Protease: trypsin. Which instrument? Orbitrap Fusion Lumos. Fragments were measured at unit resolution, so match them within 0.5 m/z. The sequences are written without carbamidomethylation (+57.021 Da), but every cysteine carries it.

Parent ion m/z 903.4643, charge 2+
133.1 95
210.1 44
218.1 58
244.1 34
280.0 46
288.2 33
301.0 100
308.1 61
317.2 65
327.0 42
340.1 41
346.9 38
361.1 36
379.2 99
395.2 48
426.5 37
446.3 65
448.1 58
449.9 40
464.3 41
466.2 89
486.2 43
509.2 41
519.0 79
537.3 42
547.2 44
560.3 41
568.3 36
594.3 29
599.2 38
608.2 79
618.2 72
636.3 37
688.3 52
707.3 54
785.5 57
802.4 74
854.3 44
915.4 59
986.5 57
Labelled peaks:
| m/z | ion |
|---|---|
| 218.1 | y2 |
| 317.2 | y3 |
| 446.3 | y4 |
| 466.2 | b4 |
| 537.3 | b5 |
| 560.3 | y5 |
| 618.2 | b6-H2O |
| 636.3 | b6 |
| 688.3 | y6 |
| 707.3 | b7 |
| 802.4 | y7 |
| 915.4 | y8 |
| 986.5 | y9 |
Candidate sequences:
#1 ASCFAVALALNQNEVAK [high, 99%]
Modified residues: only the fixed ones | Calculated mass: 1804.9142 Da | Precursor mass error: -0.1 ppm | Intensity explained: 36% | Bond coverage: 12 of 16 | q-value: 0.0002